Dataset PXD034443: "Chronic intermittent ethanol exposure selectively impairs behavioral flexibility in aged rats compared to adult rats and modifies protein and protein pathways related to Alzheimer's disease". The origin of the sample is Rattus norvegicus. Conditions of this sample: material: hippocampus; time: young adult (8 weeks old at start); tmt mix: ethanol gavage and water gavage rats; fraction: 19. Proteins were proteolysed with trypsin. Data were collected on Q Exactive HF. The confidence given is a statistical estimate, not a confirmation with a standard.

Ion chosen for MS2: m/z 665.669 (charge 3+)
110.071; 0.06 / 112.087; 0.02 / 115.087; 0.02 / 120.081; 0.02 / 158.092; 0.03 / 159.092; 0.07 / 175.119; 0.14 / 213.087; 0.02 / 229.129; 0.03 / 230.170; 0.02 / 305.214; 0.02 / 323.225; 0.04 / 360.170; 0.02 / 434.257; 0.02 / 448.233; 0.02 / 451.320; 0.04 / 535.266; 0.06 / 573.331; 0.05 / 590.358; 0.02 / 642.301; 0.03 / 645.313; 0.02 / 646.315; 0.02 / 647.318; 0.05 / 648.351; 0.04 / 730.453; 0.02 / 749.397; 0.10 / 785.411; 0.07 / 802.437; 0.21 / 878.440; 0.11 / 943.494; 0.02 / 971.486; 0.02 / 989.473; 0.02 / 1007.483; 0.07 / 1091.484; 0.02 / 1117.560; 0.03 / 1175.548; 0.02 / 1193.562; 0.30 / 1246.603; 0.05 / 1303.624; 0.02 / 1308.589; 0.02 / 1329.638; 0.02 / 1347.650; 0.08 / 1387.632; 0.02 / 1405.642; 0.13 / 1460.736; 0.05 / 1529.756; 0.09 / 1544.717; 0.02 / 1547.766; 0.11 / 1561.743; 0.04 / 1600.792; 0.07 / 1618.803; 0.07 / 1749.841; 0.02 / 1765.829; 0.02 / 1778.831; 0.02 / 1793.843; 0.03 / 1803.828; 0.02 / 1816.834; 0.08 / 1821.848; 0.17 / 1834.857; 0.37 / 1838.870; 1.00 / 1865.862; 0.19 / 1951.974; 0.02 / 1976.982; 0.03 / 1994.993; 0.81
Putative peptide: (tmtpro)-ERPDWEETLSAMAR
ID confidence: 0.99
Formula: C79[13C]7H136N22[15N]2O28S
Calculated monoisotopic mass: 1993.9852 Da
Matched intensity: 57%
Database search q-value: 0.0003
Source protein: Rho GTPase activating protein 32 (Arhgap32, A0ABK0LN08)
Protein's organism: Rattus norvegicus
Precursor neutral mass: 1993.985 Da
Residues whose order the peaks leave open: none
Ions assigned:
110.071; 0.06 ? / 112.087; 0.02 imm R-NH3 / 115.087; 0.02 ? / 120.081; 0.02 ? / 158.092; 0.03 y1-NH3 / 159.092; 0.07 imm W / 175.119; 0.14 y1 / 213.087; 0.02 int(PD) / 229.129; 0.03 y2-NH3 / 230.170; 0.02 ? / 305.214; 0.02 tag ion / 323.225; 0.04 ? / 360.170; 0.02 y3-NH3 / 434.257; 0.02 b1 / 448.233; 0.02 y4 / 451.320; 0.04 ? / 535.266; 0.06 y5 / 573.331; 0.05 b2-NH3 / 590.358; 0.02 b2 / 642.301; 0.03 ? / 645.313; 0.02 ? / 646.315; 0.02 ? / 647.318; 0.05 ? / 648.351; 0.04 y6 / 730.453; 0.02 ? / 749.397; 0.10 y7 / 785.411; 0.07 b4-NH3 / 802.437; 0.21 b4 / 878.440; 0.11 y8 / 943.494; 0.02 ? / 971.486; 0.02 b5-NH3 / 989.473; 0.02 y9-H2O / 1007.483; 0.07 y9 / 1091.484; 0.02 ? / 1117.560; 0.03 b6 / 1175.548; 0.02 y10-H2O / 1193.562; 0.30 y10 / 1246.603; 0.05 b7 / 1303.624; 0.02 ? / 1308.589; 0.02 y11 / 1329.638; 0.02 b8-H2O / 1347.650; 0.08 b8 / 1387.632; 0.02 y12-H2O / 1405.642; 0.13 y12 / 1460.736; 0.05 b9 / 1529.756; 0.09 b10-H2O / 1544.717; 0.02 y13-NH3 / 1547.766; 0.11 b10 / 1561.743; 0.04 y13 / 1600.792; 0.07 b11-H2O / 1618.803; 0.07 b11 / 1749.841; 0.02 b12 / 1765.829; 0.02 ? / 1778.831; 0.02 ? / 1793.843; 0.03 ? / 1803.828; 0.02 ? / 1816.834; 0.08 ? / 1821.848; 0.17 ? / 1834.857; 0.37 ? / 1838.870; 1.00 ? / 1865.862; 0.19 ? / 1951.974; 0.02 ? / 1976.982; 0.03 ? / 1994.993; 0.81 parent